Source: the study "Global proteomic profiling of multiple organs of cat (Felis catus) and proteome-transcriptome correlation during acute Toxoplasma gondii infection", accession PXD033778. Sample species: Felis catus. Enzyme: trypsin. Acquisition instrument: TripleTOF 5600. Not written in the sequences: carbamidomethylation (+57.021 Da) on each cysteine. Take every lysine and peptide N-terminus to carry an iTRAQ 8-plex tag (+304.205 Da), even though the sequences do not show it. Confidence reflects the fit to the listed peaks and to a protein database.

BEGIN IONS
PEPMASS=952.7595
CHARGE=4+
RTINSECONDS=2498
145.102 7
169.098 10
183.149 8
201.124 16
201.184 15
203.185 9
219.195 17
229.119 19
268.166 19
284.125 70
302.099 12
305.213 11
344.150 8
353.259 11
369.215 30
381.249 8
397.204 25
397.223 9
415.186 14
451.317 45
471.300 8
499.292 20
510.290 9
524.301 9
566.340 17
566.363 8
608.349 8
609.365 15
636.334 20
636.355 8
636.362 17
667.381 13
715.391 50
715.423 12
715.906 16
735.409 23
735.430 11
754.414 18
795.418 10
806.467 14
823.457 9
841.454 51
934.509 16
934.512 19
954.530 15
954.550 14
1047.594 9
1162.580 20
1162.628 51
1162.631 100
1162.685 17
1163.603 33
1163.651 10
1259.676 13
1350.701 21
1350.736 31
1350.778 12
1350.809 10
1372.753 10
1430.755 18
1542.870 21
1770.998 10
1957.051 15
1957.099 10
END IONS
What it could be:
- GHHVAQLDPLGILDADLDSSVPADIISSTDK (99%)
Error: -1.6 ppm | Intensity explained: 52% | Bonds covered: 20 of 30 | From protein: 2-oxoglutarate dehydrogenase complex component E1 (OGDH, A0ABI7XWC9) | Residues: 318-348 | Organism: Felis catus | Precursor neutral mass: 3807.009 Da | Residues the ladder does not order: G1-H2, L13-D14, A15-D16, L17-V21, P22-I25
Annotated peaks:
- 451.317: y1 +K
- 566.340: y2 +D
- 667.381: y3 +T
- 754.414: y4 +S
- 841.454: y5 +S
- 954.550: y6 +I
- 1350.736: y10
- 499.292: b2 +GH
- 636.355: b3 +H
- 735.430: b4 +V
- 806.467: b5 +A
- 934.512: b6 +Q
- 1047.594: b7 +L
- 524.301: b7^2
- 1162.628: b8 +D
- 1259.676: b9 +P
- 1372.753: b10 +L
- 715.391: b11^2 +G
- 1542.870: b12 +I
- 1770.998: b14 +LD
- 1957.051: b16 +AD
- 823.457: y5-H2O
- 471.300: a2
- 608.349: a3
- 268.166: int. PLG
- 284.125: int. PAD
- 302.099: int. DAD
- 381.249: int. PLGI
- 397.204: int. PADI
- 510.290: int. PADII
- 305.213: intact tag